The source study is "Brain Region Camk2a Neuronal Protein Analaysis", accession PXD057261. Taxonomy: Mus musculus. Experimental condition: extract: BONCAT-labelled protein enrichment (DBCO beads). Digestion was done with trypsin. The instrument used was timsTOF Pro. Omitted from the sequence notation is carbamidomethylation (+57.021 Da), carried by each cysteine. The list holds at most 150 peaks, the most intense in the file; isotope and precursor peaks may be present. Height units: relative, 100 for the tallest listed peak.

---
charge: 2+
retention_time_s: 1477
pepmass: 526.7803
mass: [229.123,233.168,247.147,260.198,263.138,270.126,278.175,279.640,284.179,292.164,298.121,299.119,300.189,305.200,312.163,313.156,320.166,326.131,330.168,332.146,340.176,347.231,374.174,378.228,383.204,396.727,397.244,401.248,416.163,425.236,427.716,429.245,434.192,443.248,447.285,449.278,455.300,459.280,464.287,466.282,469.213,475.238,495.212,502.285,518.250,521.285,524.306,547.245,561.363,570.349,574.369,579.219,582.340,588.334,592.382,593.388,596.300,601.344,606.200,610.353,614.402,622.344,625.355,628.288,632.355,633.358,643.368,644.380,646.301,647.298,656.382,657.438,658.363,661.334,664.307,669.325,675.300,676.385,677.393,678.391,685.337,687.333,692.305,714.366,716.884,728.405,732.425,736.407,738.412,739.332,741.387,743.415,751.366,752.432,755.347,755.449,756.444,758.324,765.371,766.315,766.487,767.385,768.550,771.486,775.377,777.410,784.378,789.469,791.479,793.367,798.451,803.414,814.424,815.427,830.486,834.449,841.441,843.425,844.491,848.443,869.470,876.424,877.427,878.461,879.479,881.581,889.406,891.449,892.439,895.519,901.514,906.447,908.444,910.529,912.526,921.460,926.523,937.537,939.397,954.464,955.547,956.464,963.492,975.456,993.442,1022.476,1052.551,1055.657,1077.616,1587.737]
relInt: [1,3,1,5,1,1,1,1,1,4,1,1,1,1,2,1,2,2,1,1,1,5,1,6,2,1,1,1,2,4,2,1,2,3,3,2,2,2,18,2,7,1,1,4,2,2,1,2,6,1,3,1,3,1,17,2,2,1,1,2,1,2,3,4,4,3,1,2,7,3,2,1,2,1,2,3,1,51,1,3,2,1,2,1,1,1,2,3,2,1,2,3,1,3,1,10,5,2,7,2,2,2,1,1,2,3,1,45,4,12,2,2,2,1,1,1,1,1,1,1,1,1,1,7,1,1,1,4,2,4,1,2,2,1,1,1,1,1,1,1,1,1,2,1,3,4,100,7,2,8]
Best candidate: (-17.03)-QWYKGFLK, possible or (-17.03)-QWYKGFIK, possible
Neutral mass: 1051.546 Da
Peak identities under the best match:
y2 260.20
a2 270.13
b2 298.12
y6 2+ 378.23
y4 464.29
y5 592.38
y5 isotope 593.39
b5-H2O 628.29
b5 646.30
y6-NH3 738.41
y6 755.45
a6 765.37
b6 793.37
a7 878.46
b7 906.45